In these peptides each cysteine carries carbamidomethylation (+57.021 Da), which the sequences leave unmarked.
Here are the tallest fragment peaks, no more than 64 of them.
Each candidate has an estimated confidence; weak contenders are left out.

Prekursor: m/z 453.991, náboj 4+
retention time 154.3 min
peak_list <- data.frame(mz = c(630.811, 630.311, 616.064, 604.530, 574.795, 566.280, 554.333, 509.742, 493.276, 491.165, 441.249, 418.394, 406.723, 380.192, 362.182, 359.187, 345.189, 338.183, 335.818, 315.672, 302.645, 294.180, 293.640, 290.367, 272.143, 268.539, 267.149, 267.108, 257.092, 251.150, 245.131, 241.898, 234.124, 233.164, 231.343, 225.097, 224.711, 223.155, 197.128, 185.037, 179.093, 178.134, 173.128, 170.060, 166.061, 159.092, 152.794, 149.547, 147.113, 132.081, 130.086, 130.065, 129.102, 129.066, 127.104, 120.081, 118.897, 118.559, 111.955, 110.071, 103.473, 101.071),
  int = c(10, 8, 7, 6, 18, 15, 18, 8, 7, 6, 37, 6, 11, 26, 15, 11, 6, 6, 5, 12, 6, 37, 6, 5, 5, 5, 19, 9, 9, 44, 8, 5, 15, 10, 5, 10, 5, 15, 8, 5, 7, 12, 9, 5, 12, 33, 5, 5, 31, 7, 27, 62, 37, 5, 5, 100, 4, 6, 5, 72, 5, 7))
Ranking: {"LHELHSLWDQLFFK": "99%"}
PTMs: none
Formula: C88H125N21O21
Theoretical neutral mass: 1811.9359 Da
Cleavages seen: 10 of 13
Source protein: BMA-SPC-1 (Bma-spc-1, A0A0H5S2L4)
Peak labels: Imm-Q (101.07) | Imm-H (110.07) | Imm-F (120.08) | y1-18 (129.10) | y1-17 (130.09) | y1 (147.11) | Imm-W (159.09) | a2 (223.16) | int HS (225.10) | b2 (251.15) | int HE (267.11) | y2 (294.18) | b5(2+) (315.67) | int LHS (338.18) | b6(2+) (359.19) | b3-18 (362.18) | b3 (380.19) | b7-18(2+) (406.72) | y3 (441.25) | b4 (493.28) | y4 (554.33) | b9(2+) (566.28) | b10(2+) (630.31) | b10(2+) isotope (630.81)

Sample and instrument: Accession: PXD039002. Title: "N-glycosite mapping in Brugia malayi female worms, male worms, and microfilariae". Sample: Brugia malayi. The sample: material: microfilariae; time: microfilariae; treatment: PNGase F deglycosylation in 18O water; extract: total tryptic peptides (no enrichment). Digestion of the proteins employed trypsin. Mass spectrometer Q Exactive, fragmentation HCD.